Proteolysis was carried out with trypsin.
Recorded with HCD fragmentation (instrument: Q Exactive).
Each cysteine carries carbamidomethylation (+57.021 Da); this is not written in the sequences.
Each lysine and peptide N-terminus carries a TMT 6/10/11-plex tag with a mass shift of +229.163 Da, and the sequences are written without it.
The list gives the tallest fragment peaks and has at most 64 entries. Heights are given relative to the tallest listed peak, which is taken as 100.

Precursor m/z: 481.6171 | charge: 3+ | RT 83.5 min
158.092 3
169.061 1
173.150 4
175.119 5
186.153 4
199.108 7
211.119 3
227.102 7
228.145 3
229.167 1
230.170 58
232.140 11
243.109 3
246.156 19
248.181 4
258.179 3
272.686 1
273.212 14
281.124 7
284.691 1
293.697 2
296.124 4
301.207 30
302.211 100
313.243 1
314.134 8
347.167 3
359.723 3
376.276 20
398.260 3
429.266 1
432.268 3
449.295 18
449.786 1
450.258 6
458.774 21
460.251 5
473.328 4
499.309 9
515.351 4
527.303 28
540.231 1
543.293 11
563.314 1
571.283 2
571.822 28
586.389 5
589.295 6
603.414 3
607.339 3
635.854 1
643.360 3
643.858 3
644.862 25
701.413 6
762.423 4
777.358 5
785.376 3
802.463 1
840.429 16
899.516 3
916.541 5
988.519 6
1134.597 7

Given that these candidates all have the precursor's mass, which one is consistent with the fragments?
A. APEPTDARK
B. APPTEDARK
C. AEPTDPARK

Select A (APEPTDARK).

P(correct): 0.99
Assignments:
199.108 → internal-PT
227.102 → internal-PE
228.145 → internal-AR
230.170 → whole tag
258.179 → y2-NH3²⁺
273.212 → a1
293.697 → y3-NH3²⁺
296.124 → internal-PTD-H2O
301.207 → b1
302.211 → y3²⁺
314.134 → internal-PTD
359.723 → y4²⁺
376.276 → y1
398.260 → b2
450.258 → y6-NH3²⁺
458.774 → y6²⁺
499.309 → a3
515.351 → y2-NH3
527.303 → b3
540.231 → internal-PEPTD
563.314 → y8-NH3²⁺
571.822 → y8²⁺
586.389 → y3-NH3
603.414 → y3
701.413 → y4-NH3
802.463 → y5-NH3
840.429 → b6
899.516 → y6-NH3
916.541 → y6